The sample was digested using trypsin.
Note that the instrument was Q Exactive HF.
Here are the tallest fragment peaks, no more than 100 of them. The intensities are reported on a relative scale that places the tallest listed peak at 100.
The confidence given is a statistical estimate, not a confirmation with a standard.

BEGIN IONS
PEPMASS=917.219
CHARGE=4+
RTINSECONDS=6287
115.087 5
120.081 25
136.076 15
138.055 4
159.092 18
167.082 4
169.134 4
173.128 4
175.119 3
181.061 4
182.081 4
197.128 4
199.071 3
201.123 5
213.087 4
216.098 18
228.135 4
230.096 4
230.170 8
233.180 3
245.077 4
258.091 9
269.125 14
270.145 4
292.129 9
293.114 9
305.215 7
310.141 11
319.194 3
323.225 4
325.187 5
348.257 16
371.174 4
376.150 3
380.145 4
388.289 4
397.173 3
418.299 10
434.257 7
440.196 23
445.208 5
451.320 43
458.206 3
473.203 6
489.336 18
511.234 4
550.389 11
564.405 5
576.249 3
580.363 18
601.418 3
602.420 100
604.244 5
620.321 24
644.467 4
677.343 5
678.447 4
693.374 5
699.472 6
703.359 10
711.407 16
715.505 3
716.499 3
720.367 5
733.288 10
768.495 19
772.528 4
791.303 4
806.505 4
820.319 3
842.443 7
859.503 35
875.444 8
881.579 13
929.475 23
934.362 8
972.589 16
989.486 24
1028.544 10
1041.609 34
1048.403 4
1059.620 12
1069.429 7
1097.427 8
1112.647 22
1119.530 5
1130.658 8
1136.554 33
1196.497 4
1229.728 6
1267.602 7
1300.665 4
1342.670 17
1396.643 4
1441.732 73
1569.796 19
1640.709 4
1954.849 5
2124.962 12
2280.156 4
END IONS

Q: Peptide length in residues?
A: 28 residues.

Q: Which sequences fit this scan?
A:
1. (+304.21)-LALPC(+57.02)LSAVAGALPPDYMESNYVSMMEK(+304.21): 99%

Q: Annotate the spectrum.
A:
- b3, 602.42
- y1, 451.32
- b5, 859.50
- b7-H2O, 1041.61
- y5, 929.48
- b8-H2O, 1112.65
- b2, 489.34
- y2, 580.36
- y3, 711.41
- b6, 972.59
- imm Y, 136.08
- b7, 1059.62
- y15, 2124.96
- internal-PPD, 310.14
- internal-PPDYME, 733.29
- y6, 1028.54
- b1, 418.30
- b8, 1130.66
- y4, 842.44
- intact tag, 305.22
- b4, 699.47
- b9, 1229.73
- internal-PPDY, 473.20
- internal-PPDYM, 604.24
- y16 2+, 1119.53
- internal-LPC(+57.02), 371.17
- internal-VAG, 228.14
- internal-PDY, 376.15
- internal-PC(+57.02)LS, 458.21

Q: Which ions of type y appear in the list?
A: y1, y2, y3, y4, y5, y6, y15 and y16.

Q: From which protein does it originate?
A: Ryanodine receptor 2 (Ryr2, B0LPN4), residues 2656 to 2683.

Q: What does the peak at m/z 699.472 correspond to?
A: The annotation at m/z 699.472 is b4, which stands for the first 4 residues (LALP), charge 1+.